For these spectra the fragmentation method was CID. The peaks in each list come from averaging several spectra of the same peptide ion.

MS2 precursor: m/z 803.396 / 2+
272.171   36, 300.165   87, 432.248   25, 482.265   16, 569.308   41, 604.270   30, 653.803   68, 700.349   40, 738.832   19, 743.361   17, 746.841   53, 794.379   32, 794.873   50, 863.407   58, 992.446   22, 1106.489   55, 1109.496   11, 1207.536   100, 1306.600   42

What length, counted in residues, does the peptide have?
Residue count: 13.

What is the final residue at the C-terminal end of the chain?
Arginine, i.e. R.

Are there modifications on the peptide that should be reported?
None.

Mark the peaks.
432.25 is y4 | 569.31 is y5 | 700.35 is y6 | 863.41 is y7 | 992.45 is y8 | 1106.49 is y9 | 1207.54 is y10 | 604.27 is y10^2 | 1306.60 is y11 | 653.80 is y11^2 | 746.84 is y12^2 | 300.17 is b2 | 743.36 is b6 | 482.27 is b4-H2O | 272.17 is a2 | 794.38 is parent-H2O^2 | 794.87 is parent-NH3^2

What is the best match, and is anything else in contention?
* LWVTNEYMHSGIR, probability 99%